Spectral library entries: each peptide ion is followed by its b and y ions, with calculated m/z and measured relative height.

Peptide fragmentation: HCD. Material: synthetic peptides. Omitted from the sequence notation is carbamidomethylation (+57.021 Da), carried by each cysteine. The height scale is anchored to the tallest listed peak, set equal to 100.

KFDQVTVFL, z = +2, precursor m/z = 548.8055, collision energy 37
132.102	60	y1
260.132	2	b4++
276.171	6	b2
279.170	100	y2
360.190	9	b6++
391.198	12	b3
519.256	36	b4
618.325	34	b5
719.372	36	b6
818.441	32	b7
965.509	4	b8

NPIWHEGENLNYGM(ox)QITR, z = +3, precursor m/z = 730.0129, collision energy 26
175.119	16	y1
212.103	7	b2
276.167	19	y2
325.187	20	b3
332.676	4	y5++
361.187	3	y6++
389.251	10	y3
442.718	19	y7++
482.220	19	b8++
499.740	3	y8++
517.309	21	y4
539.241	48	b9++
595.783	31	b10++
648.325	8	b5
652.805	25	b11++
664.345	18	y5
721.366	100	y6
734.336	11	b12++
839.386	5	y14++
884.429	58	y7
932.426	18	y15++
963.432	18	b8
988.968	13	y16++
998.472	66	y8
1077.475	32	b9
1111.556	5	y9
1190.559	19	b10
1304.602	18	b11

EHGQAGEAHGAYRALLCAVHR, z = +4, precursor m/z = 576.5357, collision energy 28
175.119	14	y1
267.109	35	b2
312.178	1	y2
324.130	3	b3
411.246	1	y3
452.189	2	b4
459.197	5	b9++
482.283	2	y4
487.707	1	b10++
508.605	24	y13+++
516.915	1	b15+++
523.226	3	b5
532.284	27	y14+++
548.314	1	y9++
554.610	1	b16+++
575.298	1	y15+++
580.247	2	b6
594.306	17	y16+++
617.985	24	y17+++
629.846	5	y10++
631.632	1	b18+++
642.314	6	y5
660.671	6	y18+++
665.364	7	y11++
679.678	100	y19+++
693.875	66	y12++
709.290	6	b7
710.341	3	b20+++
725.364	3	y20+++
755.398	3	y6
780.327	5	b8
797.923	8	y14++
862.444	2	y15++
890.955	9	y16++
926.473	10	y17++
939.519	1	y8
996.479	1	b19++

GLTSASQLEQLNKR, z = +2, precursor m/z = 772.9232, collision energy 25
171.113	17	b2
175.119	30	y1
272.160	20	b3
303.214	14	y2
417.257	24	y3
430.230	13	b5
517.262	8	b6
530.341	19	y4
558.312	17	y9++
593.831	16	y10++
637.347	39	y11++
645.320	7	b7
658.399	33	y5
687.870	100	y12++
744.412	10	y13++
758.404	9	b8
787.442	48	y6
887.447	9	b9
900.526	42	y7
1028.585	26	y8
1115.617	75	y9
1186.654	24	y10
1273.686	12	y11
1374.734	11	y12

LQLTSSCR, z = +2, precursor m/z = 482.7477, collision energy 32
175.119	8	y1
242.150	42	b2
305.634	2	y5++
335.150	2	y2
355.234	3	b3
422.182	6	y3
426.206	1	y7++
509.214	17	y4
610.261	47	y5
723.345	100	y6
851.404	7	y7

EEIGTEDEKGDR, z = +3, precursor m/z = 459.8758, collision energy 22
175.119	1	y1
238.135	1	y4++
259.092	4	b2
290.146	1	y2
302.656	3	y5++
347.167	1	y3
360.170	2	y6++
372.177	1	b3
424.691	8	y7++
429.198	1	b4
475.215	10	y8++
503.725	100	y9++
516.230	1	b9++
560.267	28	y10++
604.305	1	y5
624.789	1	y11++
719.332	1	y6
848.374	1	y7
949.422	1	y8
1006.444	1	y9

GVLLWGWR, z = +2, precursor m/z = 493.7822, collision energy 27
157.097	17	b2
175.119	5	y1
270.181	48	b3
302.653	3	y4++
359.195	4	y5++
361.198	3	y2
383.265	7	b4
415.737	4	y6++
418.220	33	y3
569.345	3	b5
604.299	100	y4
626.366	1	b6
717.383	51	y5
830.467	35	y6

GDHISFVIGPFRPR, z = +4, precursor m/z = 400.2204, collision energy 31
175.119	5	y1
224.803	1	y5+++
272.172	5	y2
281.505	1	y7+++
288.174	1	y4++
310.115	12	b3
329.153	1	b6++
336.701	14	y5++
365.211	61	y6++
421.753	100	y7++
423.199	5	b4
428.273	1	y3
471.288	19	y8++
510.231	7	b5
544.822	2	y9++
575.341	1	y4
588.338	1	y10++
657.299	10	b6
672.394	2	y5
712.378	8	b13++
729.415	5	y6
756.367	4	b7
842.500	1	y7

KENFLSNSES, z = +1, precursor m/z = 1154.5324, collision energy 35
258.145	22	b2
322.124	7	y3
372.188	38	b3
519.256	57	b4
523.199	7	y5
632.340	100	b5
636.284	7	y6
719.372	48	b6
833.415	36	b7
920.447	22	b8
1049.490	30	b9

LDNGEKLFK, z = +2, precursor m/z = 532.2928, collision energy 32
147.113	75	y1
229.118	76	b2
294.181	50	y2
343.161	7	b3
361.216	10	y6++
400.183	4	b4
407.265	28	y3
418.237	100	y7++
475.751	82	y8++
529.225	9	b5
535.360	32	y4
657.320	25	b6
664.403	11	y5
721.424	62	y6
770.404	21	b7
835.467	91	y7
917.473	15	b8
950.494	89	y8

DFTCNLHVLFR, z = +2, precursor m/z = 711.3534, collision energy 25
175.119	16	y1
263.103	19	b2
322.187	23	y2
364.150	10	b3
435.271	45	y3
449.767	3	y7++
524.181	1	b4
529.782	31	y8++
534.340	32	y4
580.306	100	y9++
638.224	4	b5
653.840	54	y10++
671.399	59	y5
751.308	14	b6
784.483	21	y6
888.367	24	b7
898.526	26	y7
987.435	24	b8
1058.556	28	y8
1100.519	13	b9
1159.604	20	y9
1247.588	11	b10

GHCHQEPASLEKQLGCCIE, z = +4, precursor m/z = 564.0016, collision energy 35
148.060	100	y1
178.063	17	b3++
195.088	34	b2
261.145	16	y2
310.622	23	b5++
355.118	16	b3
375.143	71	b6++
423.669	40	b7++
459.188	45	b8++
492.177	28	b4
501.565	4	b13+++
502.704	33	b9++
558.267	9	b15+++
559.246	13	b10++
620.236	24	b5
623.767	26	b11++
687.815	12	b12++
704.334	5	y12++
749.278	86	b6
751.844	14	b13++
752.860	8	y13++
808.386	9	b14++
836.897	10	b15++
1004.400	8	b9
1117.484	8	b10
1246.527	19	b11